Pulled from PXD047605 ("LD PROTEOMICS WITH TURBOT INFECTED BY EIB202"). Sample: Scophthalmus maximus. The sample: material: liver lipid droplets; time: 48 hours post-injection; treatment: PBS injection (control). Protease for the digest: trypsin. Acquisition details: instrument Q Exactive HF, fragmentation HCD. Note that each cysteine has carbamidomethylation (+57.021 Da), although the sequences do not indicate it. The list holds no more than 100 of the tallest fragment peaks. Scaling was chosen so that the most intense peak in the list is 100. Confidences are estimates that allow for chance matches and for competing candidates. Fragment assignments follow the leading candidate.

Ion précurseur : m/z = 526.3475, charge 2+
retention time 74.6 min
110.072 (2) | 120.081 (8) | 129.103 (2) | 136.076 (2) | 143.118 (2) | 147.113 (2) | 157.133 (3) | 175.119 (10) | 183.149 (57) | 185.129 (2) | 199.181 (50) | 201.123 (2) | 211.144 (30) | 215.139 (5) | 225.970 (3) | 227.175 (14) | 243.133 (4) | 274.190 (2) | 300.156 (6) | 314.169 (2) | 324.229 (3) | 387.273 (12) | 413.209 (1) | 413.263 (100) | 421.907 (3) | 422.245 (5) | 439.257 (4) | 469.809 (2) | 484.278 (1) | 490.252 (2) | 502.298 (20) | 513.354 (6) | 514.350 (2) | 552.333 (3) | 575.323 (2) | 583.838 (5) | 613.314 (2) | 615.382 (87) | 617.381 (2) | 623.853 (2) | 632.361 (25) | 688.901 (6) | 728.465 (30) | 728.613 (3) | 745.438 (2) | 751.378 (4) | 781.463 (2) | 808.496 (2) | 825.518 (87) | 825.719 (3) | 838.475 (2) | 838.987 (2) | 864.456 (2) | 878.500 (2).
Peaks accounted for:
ion	m/z
y1	175.119
y2	274.190
y3	387.273
y4	502.298
y5	615.382
y6	728.465
y7	825.518
y7^2+	413.263
y8^2+	469.809
b2	227.175
b3	324.229
y7-NH3	808.496
a2	199.181
int(LP-CO)	183.149
int(LP)	211.144
int(PIID)	439.257
Candidate peptides:
#1 LLPIIDLVR (near certain)
Mods: none; Calculated mass: 1050.6801 Da; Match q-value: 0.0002